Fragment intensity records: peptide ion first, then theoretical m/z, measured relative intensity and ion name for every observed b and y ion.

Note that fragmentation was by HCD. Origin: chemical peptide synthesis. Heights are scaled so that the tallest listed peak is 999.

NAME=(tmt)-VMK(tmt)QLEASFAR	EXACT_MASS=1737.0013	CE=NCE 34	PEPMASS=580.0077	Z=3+
ProductMz;abundance;label
175.119;999;y1
473.301;500;b4 2+
529.843;500;b5 2+
551.294;500;y5
594.365;999;b6 2+
629.883;500;b7 2+
673.399;999;b8 2+
705.392;500;y10 2+
782.452;500;b10 2+

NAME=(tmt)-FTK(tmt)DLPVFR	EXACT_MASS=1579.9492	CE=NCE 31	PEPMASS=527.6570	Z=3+
ProductMz;abundance;label
175.119;330;y1
322.187;20;y2
377.239;40;b1
418.276;30;b3 2+
475.789;999;b4 2+
478.286;10;b2
518.309;80;y4
532.331;380;b5 2+
552.342;20;y7 2+
580.858;130;b6 2+
602.866;100;y8 2+
630.392;569;b7 2+
631.393;569;y5
703.926;300;b8 2+
746.420;30;y6
1063.655;10;b5

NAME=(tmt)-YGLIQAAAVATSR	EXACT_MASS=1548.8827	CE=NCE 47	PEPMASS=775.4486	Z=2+
ProductMz;abundance;label
175.119;420;y1
262.151;140;y2
363.199;70;y3
393.234;340;b1
434.236;130;y4
450.255;739;b2
533.304;60;y5
563.339;999;b3
604.341;80;y6
675.378;70;y7
676.423;539;b4
746.416;100;y8
804.482;410;b5
874.474;80;y9
875.519;240;b6
946.556;160;b7
987.558;60;y10
1017.593;70;b8
1157.664;70;y12
1375.778;20;b12

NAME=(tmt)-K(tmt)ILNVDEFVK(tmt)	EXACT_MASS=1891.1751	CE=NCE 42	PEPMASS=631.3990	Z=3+
ProductMz;abundance;label
294.218;539;b1 2+
350.760;569;b2 2+
376.276;949;y1
407.302;549;b3 2+
464.323;979;b4 2+
475.344;490;y2
513.857;120;b5 2+
571.371;999;b6 2+
587.428;230;b1
622.413;350;y3
635.892;460;b7 2+
700.512;90;b2
709.426;110;b8 2+
751.455;270;y4
758.961;20;b9 2+
813.596;60;b3
866.482;200;y5
927.639;110;b4
965.551;60;y6
1026.708;20;b5
1079.593;70;y7
1141.734;80;b6
1192.677;40;y8
1270.777;40;b7
1305.762;30;y9
1417.846;10;b8

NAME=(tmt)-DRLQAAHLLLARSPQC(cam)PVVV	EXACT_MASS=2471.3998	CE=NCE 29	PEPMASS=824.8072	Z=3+
ProductMz;abundance;label
217.155;280;y2
345.197;160;b1
413.276;200;y4
442.761;120;b6 2+
511.291;999;b7 2+
567.833;999;b8 2+
573.307;80;y5
624.375;640;b9 2+
680.917;320;b10 2+
794.486;240;b12 2+
813.478;40;b5
838.002;120;b13 2+
884.515;80;b6
950.558;479;b15 2+
1021.574;40;b7
1030.573;320;b16 2+
1041.551;80;y9
1112.588;120;y10
1128.633;640;b18 2+
1178.168;80;b19 2+
1225.672;120;y11
1338.756;160;y12
1451.840;40;y13

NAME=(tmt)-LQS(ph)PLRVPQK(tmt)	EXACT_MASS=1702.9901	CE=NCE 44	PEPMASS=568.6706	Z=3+
ProductMz;abundance;label
301.197;180;y3 2+
343.254;559;b1
376.276;609;y1
428.782;60;y5 2+
471.313;310;b2
502.778;30;b6 2+
504.334;270;y2
533.850;300;y7 2+
601.387;999;y3
700.456;180;y4

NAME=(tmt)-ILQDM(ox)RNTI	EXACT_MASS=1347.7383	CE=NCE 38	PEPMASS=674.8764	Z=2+
ProductMz;abundance;label
132.102;15;y1
233.150;61;y2
343.254;461;b1
456.338;215;b2
501.784;15;b6 2+
503.294;61;y4
584.397;169;b3
650.329;184;y5
699.424;999;b4
846.459;15;b5
1006.499;15;y8

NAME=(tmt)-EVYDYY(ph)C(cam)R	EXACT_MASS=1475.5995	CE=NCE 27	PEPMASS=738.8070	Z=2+
ProductMz;abundance;label
175.119;240;y1
335.150;60;y2
359.213;470;b1
458.281;380;b2
578.179;60;y3
621.345;140;b3
736.371;999;b4
741.243;939;y4
856.270;100;y5
899.435;140;b5
1019.333;170;y6
1118.401;140;y7
1142.464;120;b6
1302.495;70;b7

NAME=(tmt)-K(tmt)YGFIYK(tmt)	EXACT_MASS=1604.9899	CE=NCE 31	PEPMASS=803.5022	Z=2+
ProductMz;abundance;label
376.276;719;y1
477.794;60;b4 2+
534.336;130;b5 2+
539.339;619;y2
587.428;999;b1
615.868;170;b6 2+
652.423;250;y3
750.491;350;b2
799.492;100;y4
807.513;130;b3
856.513;480;y5
954.581;320;b4
1019.576;969;y6
1067.665;579;b5
1230.729;549;b6

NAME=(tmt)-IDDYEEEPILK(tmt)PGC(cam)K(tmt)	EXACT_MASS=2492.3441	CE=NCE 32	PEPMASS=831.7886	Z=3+
ProductMz;abundance;label
343.254;100;b1
345.694;30;y4 2+
376.276;60;y1
458.281;170;b2
524.323;200;y5 2+
536.306;30;y2
573.308;350;b3
580.865;170;y6 2+
593.328;50;y3
685.933;460;y8 2+
690.381;999;y4
736.371;60;b4
750.455;80;y9 2+
814.976;60;y10 2+
865.414;100;b5
879.497;30;y11 2+
902.493;589;b11 2+
961.029;150;y12 2+
994.457;90;b6
1018.542;60;y13 2+
1047.639;80;y5
1059.545;10;b14 2+
1076.056;60;y14 2+
1123.499;200;b7
1220.552;20;b8
1333.636;40;b9
1370.859;30;y8
1446.720;30;b10

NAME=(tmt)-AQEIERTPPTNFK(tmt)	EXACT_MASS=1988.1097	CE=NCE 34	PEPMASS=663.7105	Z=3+
ProductMz;abundance;label
301.207;272;b1
376.276;272;y1
418.247;91;y5 2+
429.266;182;b2
466.774;999;y6 2+
478.772;818;b6 2+
523.344;182;y2
529.296;363;b7 2+
558.308;454;b3
595.348;363;y8 2+
637.387;182;y3
671.393;272;b4
716.411;272;y10 2+
733.894;91;b11 2+
738.435;182;y4
780.933;91;y11 2+
800.435;272;b5
835.488;363;y5
844.962;182;y12 2+
932.540;545;y6
1033.588;91;y7

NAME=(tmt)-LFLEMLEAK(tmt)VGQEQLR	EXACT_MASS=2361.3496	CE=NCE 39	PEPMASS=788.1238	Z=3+
ProductMz;abundance;label
175.119;749;y1
288.203;110;y2
343.254;999;b1
416.262;340;y3
490.323;539;b2
545.304;80;y4
593.859;100;y8 2+
603.407;290;b3
629.377;539;y9 2+
673.363;50;y5
693.899;120;y10 2+
730.384;380;y6
732.449;529;b4
750.441;130;y11 2+
767.459;460;b9 2+
815.961;210;y12 2+
816.994;240;b10 2+
829.453;270;y7
845.504;70;b11 2+
863.490;300;b5
880.482;120;y13 2+
909.534;70;b12 2+
937.024;150;y14 2+
974.055;130;b13 2+
976.574;110;b6
1010.559;270;y15 2+
1038.084;110;b14 2+
1094.626;120;b15 2+
1105.616;280;b7
1176.654;40;b8
1186.711;40;y8
1257.748;60;y9
1386.790;40;y10

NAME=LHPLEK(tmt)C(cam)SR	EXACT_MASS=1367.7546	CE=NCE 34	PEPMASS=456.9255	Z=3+
ProductMz;abundance;label
175.119;40;y1
251.150;230;b2
390.223;30;y4 2+
454.745;20;y5 2+
511.287;30;y6 2+
559.813;999;y7 2+

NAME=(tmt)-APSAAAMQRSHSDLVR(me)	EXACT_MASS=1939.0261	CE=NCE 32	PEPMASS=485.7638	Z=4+
ProductMz;abundance;label
189.135;90;y1
288.203;30;y2
301.207;230;b1
371.204;20;y9 3+
401.287;100;y3
414.884;70;y10 3+
438.563;200;y11 3+
446.570;20;b11 3+
462.242;210;y12 3+
475.580;30;b12 3+
485.292;759;b3
492.273;60;y8 2+
513.923;30;b13 3+
516.314;70;y4
547.283;70;y15 3+
556.329;969;b4
557.305;20;b9 2+
600.821;80;b10 2+
603.346;140;y5
621.822;749;y10 2+
627.366;350;b5
657.341;999;y11 2+
669.351;60;b11 2+
692.859;509;y12 2+
698.403;140;b6
728.378;120;y13 2+
771.894;50;y14 2+
827.437;10;y7